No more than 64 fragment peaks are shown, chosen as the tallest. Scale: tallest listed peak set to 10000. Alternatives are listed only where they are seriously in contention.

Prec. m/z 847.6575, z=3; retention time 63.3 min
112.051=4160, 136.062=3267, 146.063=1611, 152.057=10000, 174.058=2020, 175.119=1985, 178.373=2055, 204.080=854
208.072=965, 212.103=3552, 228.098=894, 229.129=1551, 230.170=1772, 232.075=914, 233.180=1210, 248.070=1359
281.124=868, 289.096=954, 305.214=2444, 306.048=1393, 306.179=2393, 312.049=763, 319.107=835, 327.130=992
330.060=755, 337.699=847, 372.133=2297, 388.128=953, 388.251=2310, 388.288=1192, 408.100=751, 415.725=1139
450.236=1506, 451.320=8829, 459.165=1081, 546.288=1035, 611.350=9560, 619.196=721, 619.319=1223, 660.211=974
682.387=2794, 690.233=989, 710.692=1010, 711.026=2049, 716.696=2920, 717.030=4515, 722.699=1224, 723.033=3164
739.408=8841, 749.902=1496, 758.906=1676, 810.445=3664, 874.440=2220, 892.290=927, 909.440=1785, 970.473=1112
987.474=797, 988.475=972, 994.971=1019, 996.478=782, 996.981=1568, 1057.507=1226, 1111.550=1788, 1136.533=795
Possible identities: {"[Acetyl]-MDPNC[Carbamidomethyl]SC[Carbamidomethyl]ASDGSC[Carbamidomethyl]SC[Carbamidomethyl]AGAC[Carbamidomethyl]K[TMTpro]": "good, 90%"}
PTMs: acetylation on the N-terminus, carbamidomethylation on C5, carbamidomethylation on C7, carbamidomethylation on C13, carbamidomethylation on C15, carbamidomethylation on C19 and a TMTpro tag on K20; Monoisotopic mass: 2539.9489 Da; Error: +0.7 ppm; Backbone bonds with an ion: 9 of 19; From protein: Metallothionein-2 (Mt2, P02798); Organism: Mus musculus; Order taken from the database: D2-C5, S6-C13
Annotation: a1 at 146.063 | b1 at 174.058 | int C[Carbamidomethyl]AG at 289.096 | whole tag at 305.214 | y2^2 at 306.179 | int SC[Carbamidomethyl]A at 319.107 | int DPN at 327.130 | int PNC[Carbamidomethyl] at 372.133 | int C[Carbamidomethyl]SC[Carbamidomethyl] at 408.100 | y1 at 451.320 | int PNC[Carbamidomethyl]S at 459.165 | y2 at 611.350 | int PNC[Carbamidomethyl]SC[Carbamidomethyl] at 619.196 | b5 at 660.211 | y3 at 682.387 | int PNC[Carbamidomethyl]SC[Carbamidomethyl]A at 690.233 | y4 at 739.408 | y5 at 810.445 | y6 at 970.473 | y7 at 1057.507

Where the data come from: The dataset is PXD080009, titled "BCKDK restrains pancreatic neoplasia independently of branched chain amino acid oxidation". The sample material stems from Mus musculus. Sample details: material: pancreas tissue; extract: phosphopeptide enrichment (Fe-NTA). The digestion used trypsin. For these measurements the instrument was Orbitrap Fusion Lumos and fragmentation was done by HCD.